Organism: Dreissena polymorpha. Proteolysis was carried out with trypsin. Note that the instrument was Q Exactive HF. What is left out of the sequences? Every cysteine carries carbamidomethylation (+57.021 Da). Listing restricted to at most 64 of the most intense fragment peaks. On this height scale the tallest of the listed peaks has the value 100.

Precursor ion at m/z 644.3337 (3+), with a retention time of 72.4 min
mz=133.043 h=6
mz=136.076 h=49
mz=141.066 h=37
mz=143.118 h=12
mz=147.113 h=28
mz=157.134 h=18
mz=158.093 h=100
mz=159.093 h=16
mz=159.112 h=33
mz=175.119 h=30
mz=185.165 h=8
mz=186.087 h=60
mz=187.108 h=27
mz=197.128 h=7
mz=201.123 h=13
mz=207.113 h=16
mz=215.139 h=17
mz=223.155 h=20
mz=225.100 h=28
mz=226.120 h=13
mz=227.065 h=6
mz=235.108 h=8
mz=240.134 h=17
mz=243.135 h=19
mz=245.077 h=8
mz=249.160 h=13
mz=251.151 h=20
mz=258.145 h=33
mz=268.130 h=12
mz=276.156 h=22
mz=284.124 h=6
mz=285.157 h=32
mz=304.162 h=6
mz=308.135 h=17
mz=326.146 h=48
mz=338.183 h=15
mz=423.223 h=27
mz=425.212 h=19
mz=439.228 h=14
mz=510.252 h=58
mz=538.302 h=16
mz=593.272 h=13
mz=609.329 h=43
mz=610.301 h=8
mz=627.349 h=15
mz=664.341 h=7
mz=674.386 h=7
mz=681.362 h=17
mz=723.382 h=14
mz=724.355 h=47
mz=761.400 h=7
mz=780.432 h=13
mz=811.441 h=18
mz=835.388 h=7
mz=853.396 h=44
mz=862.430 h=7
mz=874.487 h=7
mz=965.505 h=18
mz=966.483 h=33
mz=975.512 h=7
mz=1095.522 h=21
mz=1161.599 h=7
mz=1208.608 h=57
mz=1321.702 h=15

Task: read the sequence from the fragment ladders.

At charge 3+, a precursor m/z of 644.3337 gives a neutral mass of 1929.979 Da.

From a start of water plus a proton (19.018), the y ions read from the C-terminal end:
y1 147.113: +128.095 = K
y2 276.156: +129.043 = E
y3 423.223: +147.067 = F
y4 510.252: +87.029 = S
y5 609.329: +99.077 = V
y6 724.355: +115.026 = D
y7 853.396: +129.041 = E
y8 966.483: +113.087 = L/I
y9 1095.522: +129.039 = E
y10 1208.608: +113.086 = L/I
y11 1321.702: +113.094 = L/I
Step from the final y ion to the whole peptide (MH+): 609.28 = a stretch that the mass alone does not identify

b-ion ladder, read starting at the N-terminus, from a single proton (1.007):
b2 186.087: +185.080 = possibly A + N, or G + Q (order not shown)
b3 285.157: +99.070 = V
b? 610.301: +325.144 = a stretch that the mass alone does not identify
b? 723.382: +113.081 = L/I
b? 965.505: +242.123 = possibly E + L/I, or K + N (order not shown)

That gives [gap 185.080]V[gap 325.144]LLELEDVSFEK; these steps do not settle the rest. Mass does not tell L from I, so L stands for either.

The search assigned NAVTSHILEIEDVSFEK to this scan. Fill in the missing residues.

The gap of 185.080 is NA, calculated 185.080.
The gap of 325.144 is TSH, calculated 325.139.
The whole peptide comes to 1929.968 Da, against 1929.979 measured.

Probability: 90%
Fragment assignments:
y1: 147.113
a2: 158.093
internal-VS-CO: 159.112
b2: 186.087
internal-VS: 187.108
internal-VT: 201.123
internal-SF-CO: 207.113
internal-LE-CO: 215.139
internal-HI-CO: 223.155
internal-SH: 225.100
internal-ED-H2O: 227.065
internal-SF: 235.108
internal-LE: 243.135
internal-ED: 245.077
internal-HI: 251.151
y2-H2O: 258.145
b3-NH3: 268.130
y2: 276.156
b3: 285.157
internal-TSH-H2O: 308.135
internal-TSH: 326.146
internal-SHI: 338.183
y3: 423.223
internal-VTSH: 425.212
internal-TSHI: 439.228
y4: 510.252
b6-NH3: 593.272
y5: 609.329
b6: 610.301
b7: 723.382
y6: 724.355
y7-H2O: 835.388
y7: 853.396
b9: 965.505
y8: 966.483
y9: 1095.522
y10: 1208.608
y11: 1321.702